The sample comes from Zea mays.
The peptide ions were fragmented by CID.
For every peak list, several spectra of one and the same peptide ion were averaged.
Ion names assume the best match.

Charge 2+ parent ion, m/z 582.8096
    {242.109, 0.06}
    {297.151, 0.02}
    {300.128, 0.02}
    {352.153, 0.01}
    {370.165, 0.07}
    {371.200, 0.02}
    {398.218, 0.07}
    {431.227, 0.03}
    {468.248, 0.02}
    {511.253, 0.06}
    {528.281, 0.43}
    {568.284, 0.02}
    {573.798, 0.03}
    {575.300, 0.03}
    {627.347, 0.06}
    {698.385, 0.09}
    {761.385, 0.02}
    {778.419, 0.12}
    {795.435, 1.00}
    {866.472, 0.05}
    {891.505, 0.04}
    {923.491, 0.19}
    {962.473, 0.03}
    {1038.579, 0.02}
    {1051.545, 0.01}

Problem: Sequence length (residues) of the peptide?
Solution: The peptide is 13 residues long.

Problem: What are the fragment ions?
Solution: 242.109 b3, 297.151 int PQA, 352.153 b5-18, 370.165 b5, 398.218 y8(2+), 431.227 y4, 511.253 y5-17, 528.281 y5, 573.798 prec-18(2+), 627.347 y6, 698.385 y7, 795.435 y8, 866.472 y9, 923.491 y10, 1051.545 y12

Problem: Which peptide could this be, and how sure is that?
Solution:
- [Acetyl]-AGAGAPAVPQAGR 99%